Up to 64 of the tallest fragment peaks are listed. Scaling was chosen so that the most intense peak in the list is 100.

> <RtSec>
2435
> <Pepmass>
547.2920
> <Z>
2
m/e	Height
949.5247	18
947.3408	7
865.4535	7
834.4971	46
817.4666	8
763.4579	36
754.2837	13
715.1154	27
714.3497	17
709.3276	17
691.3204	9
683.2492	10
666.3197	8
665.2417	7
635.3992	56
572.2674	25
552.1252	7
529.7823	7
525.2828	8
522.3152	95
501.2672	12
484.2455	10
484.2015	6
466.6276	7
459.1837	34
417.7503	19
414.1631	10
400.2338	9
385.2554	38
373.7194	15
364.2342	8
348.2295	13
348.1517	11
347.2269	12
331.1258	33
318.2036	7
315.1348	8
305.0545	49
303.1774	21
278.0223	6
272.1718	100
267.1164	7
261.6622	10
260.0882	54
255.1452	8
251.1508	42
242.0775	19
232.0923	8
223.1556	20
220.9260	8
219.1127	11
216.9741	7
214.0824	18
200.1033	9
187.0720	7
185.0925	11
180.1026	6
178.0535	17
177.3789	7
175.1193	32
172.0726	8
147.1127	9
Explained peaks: 175.1193: y_1; 187.0720: internal DA; 200.1033: internal AQ; 223.1556: internal IH-CO; 232.0923: a_2; 242.0775: b_2-H2O; 251.1508: internal IH; 255.1452: y_2-NH3; 260.0882: b_2; 261.6622: y_4^2; 272.1718: y_2; 318.2036: y_5^2; 331.1258: b_3; 364.2342: internal IHI; 373.7194: y_6-NH3^2; 385.2554: y_3; 417.7503: y_7^2; 459.1837: b_4; 522.3152: y_4; 572.2674: b_5; 635.3992: y_5; 691.3204: b_6-H2O; 709.3276: b_6; 763.4579: y_6; 817.4666: y_7-NH3; 834.4971: y_7; 949.5247: y_8
Peptide call: (cam)-SDAQIHIPR
Assignment confidence: 0.90
Next best: none in contention
Mods: carbamidomethylation on the N-terminus | Molecular formula: C46H76N16O15 | Theoretical neutral mass: 1092.5676 Da | Precursor error: +1.7 ppm | Backbone bonds with an ion: 8 of 8 | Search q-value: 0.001 | Source protein: Alpha-1-antitrypsin 1-4 (Serpina1d, Q00897) | Neutral mass: 1092.569 Da

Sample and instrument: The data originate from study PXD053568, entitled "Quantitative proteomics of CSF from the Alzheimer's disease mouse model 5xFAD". organism=Mus musculus. 5 µL CSF digested with LysC/trypsin in ammonium bicarbonate with deoxycholate, reduced and alkylated, STAGE-tip C18 desalting; EASY-nLC 1000, 120 min gradient, Q Exactive HF, DDA and DIA; label-free quantification. Recorded for this sample: material: cerebrospinal fluid. Digested with trypsin. Fragmentation: HCD; instrument: Q Exactive HF.